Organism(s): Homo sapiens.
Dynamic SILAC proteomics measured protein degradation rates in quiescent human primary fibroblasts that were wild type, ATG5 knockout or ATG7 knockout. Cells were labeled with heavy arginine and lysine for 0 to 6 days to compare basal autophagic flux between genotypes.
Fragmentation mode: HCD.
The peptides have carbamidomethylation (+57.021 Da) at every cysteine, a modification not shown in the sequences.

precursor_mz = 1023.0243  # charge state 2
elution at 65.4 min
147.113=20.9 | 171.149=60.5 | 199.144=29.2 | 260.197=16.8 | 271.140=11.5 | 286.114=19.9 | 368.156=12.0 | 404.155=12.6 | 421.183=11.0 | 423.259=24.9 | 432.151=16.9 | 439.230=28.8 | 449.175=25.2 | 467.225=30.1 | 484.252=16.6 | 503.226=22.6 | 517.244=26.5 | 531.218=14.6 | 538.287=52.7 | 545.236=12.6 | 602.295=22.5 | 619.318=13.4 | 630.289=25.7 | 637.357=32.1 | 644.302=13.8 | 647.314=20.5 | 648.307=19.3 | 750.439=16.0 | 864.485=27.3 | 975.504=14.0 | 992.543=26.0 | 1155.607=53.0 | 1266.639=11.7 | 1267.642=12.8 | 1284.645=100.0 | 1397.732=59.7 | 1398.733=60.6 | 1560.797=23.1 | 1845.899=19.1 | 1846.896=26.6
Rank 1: VVGGGNYIEYQNLVDYIK with an M+1 precursor [90%]
Chemical formula: C94H142N22O29
Monoisotopic mass: 2043.0313 Da
Explained intensity: 76%
Bond coverage: 13 of 17
Protein match: Sec1 family domain-containing protein 1 (SCFD1, Q8WVM8)
Protein positions: 595-612
Taxon: Homo sapiens
Measured neutral mass: 2044.034 Da (M+1 peak)
Annotation:
* 147.113 = y1
* 260.197 = y2
* 423.259 = y3
* 538.287 = y4
* 637.357 = y5
* 750.439 = y6
* 864.485 = y7
* 992.543 = y8
* 1155.607 = y9
* 1284.645 = y10
* 1397.732 = y11
* 1560.797 = y12
* 1845.899 = y16
* 199.144 = b2
* 484.252 = b6
* 647.314 = b7
* 1266.639 = y10-H2O
* 467.225 = b6-NH3
* 630.289 = b7-NH3
* 171.149 = a2
* 619.318 = a7
* 271.140 = internal VGGG
* 286.114 = internal GGGN
* 1267.642 = y10-H2O iso1
* 1398.733 = y11 iso1
* 1846.896 = y16 iso1